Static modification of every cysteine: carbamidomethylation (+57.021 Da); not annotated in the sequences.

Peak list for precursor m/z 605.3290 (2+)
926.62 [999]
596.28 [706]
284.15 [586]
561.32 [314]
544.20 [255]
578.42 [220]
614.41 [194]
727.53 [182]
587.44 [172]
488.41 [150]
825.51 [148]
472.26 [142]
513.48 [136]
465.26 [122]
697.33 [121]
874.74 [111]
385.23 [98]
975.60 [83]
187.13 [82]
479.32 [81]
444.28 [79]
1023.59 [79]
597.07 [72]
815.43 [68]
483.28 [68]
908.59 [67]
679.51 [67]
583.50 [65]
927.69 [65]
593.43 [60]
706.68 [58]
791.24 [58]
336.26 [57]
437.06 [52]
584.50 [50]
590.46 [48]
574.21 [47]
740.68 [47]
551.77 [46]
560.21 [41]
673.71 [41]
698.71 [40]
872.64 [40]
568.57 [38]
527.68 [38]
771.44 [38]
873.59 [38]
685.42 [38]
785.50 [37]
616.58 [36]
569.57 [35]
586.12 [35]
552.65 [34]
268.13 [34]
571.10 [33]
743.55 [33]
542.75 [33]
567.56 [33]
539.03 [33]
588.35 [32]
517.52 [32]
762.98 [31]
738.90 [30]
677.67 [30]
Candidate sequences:
#1 SFTFITKTPPA (high, 99%)
Modifications: none
Formula: C58H88N12O16
Calculated monoisotopic mass: 1208.6441 Da
Explained intensity: 53%
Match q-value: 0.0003
Source protein: Large ribosomal subunit protein uL11 (rplK, Q06796)
Precursor neutral mass: 1208.643 Da
Order not fixed by the main ion series: S1-F2, P10-A11
Marked peaks: 926.62 is b8, 284.15 is y3, 578.42 is b5-H2O, 614.41 is y6, 727.53 is y7, 488.41 is y9²⁺, 825.51 is b7, 513.48 is y5, 465.26 is b4-H2O, 697.33 is b6, 874.74 is y8, 385.23 is y4, 975.60 is y9, 187.13 is y2, 479.32 is y9-H2O²⁺, 1023.59 is b9, 483.28 is b4, 908.59 is b8-H2O, 927.69 is b8 isotope, 336.26 is b3

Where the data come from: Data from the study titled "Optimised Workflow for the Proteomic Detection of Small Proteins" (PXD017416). The origin of the sample is Bacillus subtilis subsp. subtilis str. 168. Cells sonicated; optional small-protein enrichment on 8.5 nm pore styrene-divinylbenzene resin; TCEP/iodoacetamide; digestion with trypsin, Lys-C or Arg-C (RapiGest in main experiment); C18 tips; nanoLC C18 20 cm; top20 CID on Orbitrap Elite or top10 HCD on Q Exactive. Conditions of this sample: strain: 168 trp+; material: cells (intracellular proteins); extract: Arg-C digest; method: LTQ Orbitrap Elite, CID. Proteins were digested with trypsin. Ions fragmented via CID. The fragment scans are low resolution (about ±0.5 m/z).